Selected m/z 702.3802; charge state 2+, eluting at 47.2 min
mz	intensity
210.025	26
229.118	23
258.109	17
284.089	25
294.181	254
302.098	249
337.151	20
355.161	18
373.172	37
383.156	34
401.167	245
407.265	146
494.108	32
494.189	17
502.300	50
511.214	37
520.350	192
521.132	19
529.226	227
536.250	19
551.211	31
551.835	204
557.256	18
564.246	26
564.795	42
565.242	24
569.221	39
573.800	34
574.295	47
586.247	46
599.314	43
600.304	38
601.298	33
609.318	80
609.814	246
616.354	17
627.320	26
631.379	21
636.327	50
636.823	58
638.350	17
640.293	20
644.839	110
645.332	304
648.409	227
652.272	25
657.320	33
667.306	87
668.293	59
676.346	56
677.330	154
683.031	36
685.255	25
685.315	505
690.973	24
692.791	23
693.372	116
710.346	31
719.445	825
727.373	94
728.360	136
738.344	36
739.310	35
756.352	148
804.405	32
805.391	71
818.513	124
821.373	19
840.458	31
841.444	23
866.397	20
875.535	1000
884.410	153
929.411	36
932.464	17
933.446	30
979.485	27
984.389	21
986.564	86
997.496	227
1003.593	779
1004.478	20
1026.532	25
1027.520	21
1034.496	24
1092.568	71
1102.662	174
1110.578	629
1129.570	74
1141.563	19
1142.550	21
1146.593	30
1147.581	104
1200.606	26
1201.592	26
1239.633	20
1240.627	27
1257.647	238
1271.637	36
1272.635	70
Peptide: DGEVQGVAQLLFK
Confidence: confident
Close rivals: nothing close
Calculated mass: 1402.7456 Da
Share of listed intensity explained: 74%
Bonds covered: 11 of 12
Precursor neutral mass: 1402.746 Da
Labelled peaks: internal EV (229.118), b3-H2O (284.089), y2 (294.181), b3 (302.098), a4 (373.172), b4-H2O (383.156), b4 (401.167), y3 (407.265), y9 2+ (502.300), b5-H2O (511.214), y4 (520.350), b5 (529.226), y10 2+ (551.835), b6-NH3 (569.221), b6 (586.247), y11 2+ (616.354), y5-NH3 (631.379), y5 (648.409), a7 (657.320), b7-H2O (667.306), b7-NH3 (668.293), b7 (685.315), precursor-H2O 2+ (693.372), y6 (719.445), a8 (728.360), b8-H2O (738.344), b8 (756.352), y7 (818.513), b9-H2O (866.397), y8 (875.535), b9 (884.410), b10-H2O (979.485), y9-NH3 (986.564), b10 (997.496), y9 (1003.593), b11-H2O (1092.568), y10 (1102.662), b11 (1110.578), b12-H2O (1239.633), b12-NH3 (1240.627), b12 (1257.647)

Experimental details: The origin of the sample is Staphylococcus aureus. Recorded for this sample: strain: USA300 JE2; material: cells; medium: tryptic soy agar with 100 mM MgCl2; time: 24 h growth; extract: streptavidin enrichment of probe-labelled proteins. Proteins were cut into peptides with trypsin. Spectra were acquired by CID fragmentation; the instrument was LTQ Orbitrap.